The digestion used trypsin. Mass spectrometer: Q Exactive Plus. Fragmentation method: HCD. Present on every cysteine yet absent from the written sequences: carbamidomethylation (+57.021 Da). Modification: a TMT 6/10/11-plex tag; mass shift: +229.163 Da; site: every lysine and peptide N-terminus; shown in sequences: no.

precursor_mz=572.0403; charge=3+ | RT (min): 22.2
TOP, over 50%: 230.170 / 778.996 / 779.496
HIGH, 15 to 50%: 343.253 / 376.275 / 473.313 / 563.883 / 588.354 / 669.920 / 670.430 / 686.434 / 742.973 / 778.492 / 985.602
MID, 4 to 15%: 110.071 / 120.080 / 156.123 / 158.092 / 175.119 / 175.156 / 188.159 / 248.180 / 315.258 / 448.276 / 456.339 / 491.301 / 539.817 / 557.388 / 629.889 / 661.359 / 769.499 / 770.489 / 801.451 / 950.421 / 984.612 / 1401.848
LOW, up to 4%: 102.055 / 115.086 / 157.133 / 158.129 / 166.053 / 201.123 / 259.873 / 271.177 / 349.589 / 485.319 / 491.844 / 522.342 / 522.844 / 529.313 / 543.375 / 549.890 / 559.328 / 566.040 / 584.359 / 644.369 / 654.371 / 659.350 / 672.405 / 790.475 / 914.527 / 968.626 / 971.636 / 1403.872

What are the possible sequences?
LLDVVKPDK
Confidence: secure, 99%
Competing matches: -

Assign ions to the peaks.
y1+ at 376.275; y2+ at 491.301; y3+ at 588.354; y4++ at 473.313; y5++ at 522.844; y7++ at 629.889; y8++ at 686.434; b1+ at 343.253; b2+ at 456.339; b4+ at 670.430; b5+ at 769.499; b6++ at 563.883; b8++ at 669.920; a1+ at 315.258; a3+ at 543.375; p-H2O+++ at 566.040; tag ion at 230.170

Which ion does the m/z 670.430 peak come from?
The identity of the m/z 670.430 peak is b4+: the first 4 residues (LLDV), charge 1+.

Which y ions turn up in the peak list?
y1, y2, y3, y4, y5, y7 and y8.

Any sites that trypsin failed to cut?
No missed cleavages.

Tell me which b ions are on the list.
b1, b2, b4, b5, b6 and b8.